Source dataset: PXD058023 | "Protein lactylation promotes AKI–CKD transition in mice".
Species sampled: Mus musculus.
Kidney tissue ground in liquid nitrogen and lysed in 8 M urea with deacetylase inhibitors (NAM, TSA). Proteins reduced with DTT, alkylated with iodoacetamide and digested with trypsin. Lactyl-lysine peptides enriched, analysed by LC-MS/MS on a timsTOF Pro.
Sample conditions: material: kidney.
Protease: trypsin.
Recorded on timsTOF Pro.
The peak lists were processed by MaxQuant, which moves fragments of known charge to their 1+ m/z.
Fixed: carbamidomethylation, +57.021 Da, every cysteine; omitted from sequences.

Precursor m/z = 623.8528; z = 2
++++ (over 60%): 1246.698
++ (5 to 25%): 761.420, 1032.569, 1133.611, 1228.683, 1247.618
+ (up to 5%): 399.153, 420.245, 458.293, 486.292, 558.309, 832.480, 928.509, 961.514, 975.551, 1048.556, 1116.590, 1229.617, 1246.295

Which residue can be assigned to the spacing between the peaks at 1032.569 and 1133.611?
That is a gap of 101.042, so it matches threonine (T) (residue mass 101.048).

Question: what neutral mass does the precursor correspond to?
In daltons, 1245.691, from (m/z − 1.00728) × 2.

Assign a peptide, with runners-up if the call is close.
ITGK(+86.04)NQVTATK (0.90)

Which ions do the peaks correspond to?
- 420.25: y4
- 458.29: a4
- 486.29: b4
- 558.31: y10-H2O²⁺
- 761.42: y7
- 928.51: b8
- 975.55: y8
- 1032.57: y9
- 1116.59: y10-NH3
- 1133.61: y10
- 1246.70: p

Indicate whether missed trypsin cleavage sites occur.
No site was missed.

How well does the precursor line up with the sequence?
The m/z calculates to 623.8537, so the error is -1.5 ppm.